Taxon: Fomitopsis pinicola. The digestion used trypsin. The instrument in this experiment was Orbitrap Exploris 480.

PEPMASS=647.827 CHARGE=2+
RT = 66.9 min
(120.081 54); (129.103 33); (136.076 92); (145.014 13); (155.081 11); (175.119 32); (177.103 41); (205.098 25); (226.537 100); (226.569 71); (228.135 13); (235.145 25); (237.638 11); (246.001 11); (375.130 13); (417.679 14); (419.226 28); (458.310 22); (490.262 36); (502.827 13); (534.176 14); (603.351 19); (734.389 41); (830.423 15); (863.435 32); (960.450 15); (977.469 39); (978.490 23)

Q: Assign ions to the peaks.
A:
120.081	imm F
129.103	y1-H2O
177.103	a2
205.098	b2
419.226	y4
490.262	y5
603.351	y6
734.389	y7
863.435	y8
960.450	y9-NH3
977.469	y9

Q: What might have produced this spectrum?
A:
1. GFINEMLAGSQK (99%)

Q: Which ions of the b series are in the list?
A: b2.

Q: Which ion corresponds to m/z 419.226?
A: The peak at m/z 419.226 is assigned to y4, which represents the last 4 residues (GSQK), charge 1+.

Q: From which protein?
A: Heme peroxidase (FOMPIDRAFT_1052690, S8DVE2, Fomitopsis schrenkii), residues 873 to 884.